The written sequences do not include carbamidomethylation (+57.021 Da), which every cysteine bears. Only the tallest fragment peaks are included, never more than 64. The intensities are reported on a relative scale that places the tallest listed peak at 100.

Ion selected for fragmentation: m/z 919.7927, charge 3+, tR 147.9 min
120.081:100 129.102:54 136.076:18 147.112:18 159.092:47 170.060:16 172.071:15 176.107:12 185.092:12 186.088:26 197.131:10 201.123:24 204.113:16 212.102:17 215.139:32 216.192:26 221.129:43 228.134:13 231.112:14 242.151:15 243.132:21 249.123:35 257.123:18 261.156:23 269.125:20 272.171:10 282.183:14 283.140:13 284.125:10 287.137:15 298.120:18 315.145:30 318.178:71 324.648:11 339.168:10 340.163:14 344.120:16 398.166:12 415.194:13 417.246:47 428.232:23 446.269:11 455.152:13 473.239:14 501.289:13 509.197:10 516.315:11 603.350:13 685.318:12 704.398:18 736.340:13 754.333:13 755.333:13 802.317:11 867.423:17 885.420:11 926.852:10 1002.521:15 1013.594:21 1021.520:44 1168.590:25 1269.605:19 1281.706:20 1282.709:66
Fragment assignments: 120.081 immonium F | 129.102 y1-H2O | 147.112 y1 | 215.139 a2 | 228.134 int. VAG | 243.132 b2 | 257.123 int. AGQ | 261.156 y2 | 269.125 int. GQT-H2O | 287.137 int. GQT | 318.178 y3 | 339.168 b4-H2O | 344.120 int. GGND | 417.246 y4 | 516.315 y5 | 603.350 y6 | 685.318 b7 | 704.398 y7 | 754.333 b8-H2O | 755.333 b8-NH3 | 867.423 b9-H2O | 1021.520 y10 | 1168.590 y11
Possible identities:
* LEGGNDVSLVAGQTFTFTTDTSVVGNK 0.90
Modified residues: none
Elemental formula: C119H189N31O44
Calculated monoisotopic mass: 2756.3505 Da
Error: +2.1 ppm
Explained intensity: 45%
Bonds covered: 11 of 26
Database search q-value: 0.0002
Taxon: Proteus mirabilis
Neutral mass: 2756.356 Da

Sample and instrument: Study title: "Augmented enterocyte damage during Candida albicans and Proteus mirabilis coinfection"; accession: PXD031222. Organisms in this study: Candida albicans and Proteus mirabilis HI4320. Protease: trypsin. Analysis was carried out on Q Exactive HF.